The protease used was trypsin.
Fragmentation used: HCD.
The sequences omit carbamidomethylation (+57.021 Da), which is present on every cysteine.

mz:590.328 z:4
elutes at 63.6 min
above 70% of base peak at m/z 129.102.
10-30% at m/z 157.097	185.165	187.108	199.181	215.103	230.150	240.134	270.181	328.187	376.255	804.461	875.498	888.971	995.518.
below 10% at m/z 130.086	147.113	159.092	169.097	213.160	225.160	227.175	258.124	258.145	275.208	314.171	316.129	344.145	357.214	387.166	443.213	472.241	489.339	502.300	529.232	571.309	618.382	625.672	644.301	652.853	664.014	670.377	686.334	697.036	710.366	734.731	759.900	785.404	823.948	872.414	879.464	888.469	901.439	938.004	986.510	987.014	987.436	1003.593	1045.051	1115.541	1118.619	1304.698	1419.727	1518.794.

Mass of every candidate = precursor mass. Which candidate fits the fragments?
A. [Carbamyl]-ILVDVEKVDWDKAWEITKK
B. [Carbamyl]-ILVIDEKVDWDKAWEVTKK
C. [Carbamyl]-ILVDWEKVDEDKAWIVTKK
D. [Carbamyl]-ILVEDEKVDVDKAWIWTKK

Candidate A. Ion matches (b and y): 27 for A, 10 for B, 13 for C and 10 for D.

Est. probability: 0.99
Labelled peaks: 147.113 -> y1; 275.208 -> y2; 376.255 -> y3; 489.339 -> y4; 618.382 -> y5; 804.461 -> y6; 875.498 -> y7; 1003.593 -> y8; 502.300 -> y8(2+); 1118.619 -> y9; 1304.698 -> y10; 652.853 -> y10(2+); 1419.727 -> y11; 710.366 -> y11(2+); 1518.794 -> y12; 759.900 -> y12(2+); 823.948 -> y13(2+); 888.469 -> y14(2+); 938.004 -> y15(2+); 625.672 -> y15(3+); 995.518 -> y16(2+); 664.014 -> y16(3+); 1045.051 -> y17(2+); 697.036 -> y17(3+); 734.731 -> y18(3+); 157.097 -> b1; 270.181 -> b2; 130.086 -> y1-17; 879.464 -> y14-18(2+); 986.510 -> y16-18(2+); 129.102 -> a1; 185.165 -> int LV-28; 187.108 -> int VD-28; 213.160 -> int LV; 215.103 -> int VD; 230.150 -> int TK; 240.134 -> int EK-18; 258.124 -> int AW; 258.145 -> int EK; 314.171 -> int VDV; 316.129 -> int WE; 328.187 -> int LVD; 344.145 -> int DVE; 357.214 -> int VEK; 387.166 -> int AWE; 443.213 -> int VDVE; 472.241 -> int DVEK; 159.092 -> imm. W; 888.971 -> y14(2+)+i; 987.014 -> y16-18(2+)+i